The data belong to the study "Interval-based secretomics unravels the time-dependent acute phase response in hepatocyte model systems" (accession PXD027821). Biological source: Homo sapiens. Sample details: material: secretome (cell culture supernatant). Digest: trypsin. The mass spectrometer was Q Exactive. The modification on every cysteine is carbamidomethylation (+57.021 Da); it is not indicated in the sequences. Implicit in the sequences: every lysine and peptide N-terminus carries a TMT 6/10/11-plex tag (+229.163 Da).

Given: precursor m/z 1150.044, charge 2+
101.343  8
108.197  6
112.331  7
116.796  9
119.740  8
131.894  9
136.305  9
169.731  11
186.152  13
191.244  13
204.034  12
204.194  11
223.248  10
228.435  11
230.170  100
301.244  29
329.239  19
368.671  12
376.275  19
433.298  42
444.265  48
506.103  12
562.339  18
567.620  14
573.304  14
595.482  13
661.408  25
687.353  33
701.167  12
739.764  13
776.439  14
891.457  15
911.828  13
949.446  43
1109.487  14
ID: VDENFDCVEADDVEGK (0.99)
Theoretical neutral mass: 2298.0728 Da
Intensity explained: 66%
Bonds covered: 12 of 15
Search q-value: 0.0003
Protein: Histone acetyltransferase type B catalytic subunit (HAT1, O14929)
Residues: 95-110
Taxon: Homo sapiens
Observed mass: 2298.073 Da
Order not fixed by the main ion series: F5-D6, V8-A10
Ions assigned: 230.170 [cleaved tag], 301.244 [a1], 329.239 [b1], 376.275 [y1], 433.298 [y2], 444.265 [b2], 562.339 [y3], 573.304 [b3], 661.408 [y4], 687.353 [b4], 776.439 [y5], 891.457 [y6], 949.446 [b6], 1109.487 [b7]